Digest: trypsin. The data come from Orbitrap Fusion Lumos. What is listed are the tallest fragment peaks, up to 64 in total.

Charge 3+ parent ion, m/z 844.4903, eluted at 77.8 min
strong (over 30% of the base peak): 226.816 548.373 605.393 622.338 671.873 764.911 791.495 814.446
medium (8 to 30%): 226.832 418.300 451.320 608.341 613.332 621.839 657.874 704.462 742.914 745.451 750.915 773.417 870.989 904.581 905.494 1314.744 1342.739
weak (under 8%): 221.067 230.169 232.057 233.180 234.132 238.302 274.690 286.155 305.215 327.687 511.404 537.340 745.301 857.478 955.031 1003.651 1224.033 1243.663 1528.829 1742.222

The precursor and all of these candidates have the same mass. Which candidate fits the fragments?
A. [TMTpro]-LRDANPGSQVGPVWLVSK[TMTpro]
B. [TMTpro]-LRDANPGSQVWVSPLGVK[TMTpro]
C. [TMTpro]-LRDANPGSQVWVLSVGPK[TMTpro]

Option C.

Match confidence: 0.99
Marked peaks:
451.320,y1
548.373,y2
274.690,y2^2
605.393,y3
704.462,y4
791.495,y5
904.581,y6
1003.651,y7
418.300,b1
1243.663,b9
622.338,b9^2
1342.739,b10
671.873,b10^2
1528.829,b11
764.911,b11^2
814.446,b12^2
870.989,b13^2
857.478,b5-NH3
613.332,b9-H2O^2
905.494,b14-H2O^2
955.031,b15-H2O^2
1314.744,a10
286.155,internal VW
305.215,cleaved tag